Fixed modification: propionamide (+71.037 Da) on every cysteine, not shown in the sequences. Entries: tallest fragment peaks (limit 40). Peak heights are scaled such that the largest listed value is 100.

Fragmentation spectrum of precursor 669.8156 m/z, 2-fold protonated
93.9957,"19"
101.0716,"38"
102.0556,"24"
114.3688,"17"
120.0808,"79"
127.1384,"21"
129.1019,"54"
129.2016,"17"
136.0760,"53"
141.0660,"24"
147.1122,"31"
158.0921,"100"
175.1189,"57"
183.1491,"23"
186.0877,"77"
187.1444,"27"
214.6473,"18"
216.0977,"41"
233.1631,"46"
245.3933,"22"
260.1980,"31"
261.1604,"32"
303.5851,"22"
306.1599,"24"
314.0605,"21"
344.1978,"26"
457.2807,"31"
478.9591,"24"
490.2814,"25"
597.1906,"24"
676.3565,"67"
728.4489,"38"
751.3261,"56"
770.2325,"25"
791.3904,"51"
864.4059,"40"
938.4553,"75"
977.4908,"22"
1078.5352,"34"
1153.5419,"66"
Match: NASQFDWALMR, probability 0.99
Molecular formula: C59H87N17O17S | Precursor mass error: -1.5 ppm | Explained intensity: 46% | Bonds covered: 7 of 10 | Protein: Leucine-rich PPR motif-containing protein, mitochondrial (LRPPRC, A0AAA9SR44) | Protein positions: 80-90 | Organism: Bos taurus | Measured neutral mass: 1337.617 Da | Order not fixed by the main ion series: N1-A2, S3-Q4, A8-L9
What each peak is: 101.0716 imm Q, 120.0808 imm F, 158.0921 a2, 175.1189 y1, 186.0877 b2, 216.0977 internal-SQ, 306.1599 y2, 490.2814 y4, 676.3565 y5, 791.3904 y6, 938.4553 y7, 1153.5419 y9

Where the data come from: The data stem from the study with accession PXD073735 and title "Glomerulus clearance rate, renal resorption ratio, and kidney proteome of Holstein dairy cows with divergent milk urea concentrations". The analysed material came from Bos taurus. Recorded for this sample: strain: German Holstein; material: kidney cortex and medulla; medium: total mixed ration, 15% crude protein. The proteins were cleaved with trypsin. Acquired on Q Exactive HF.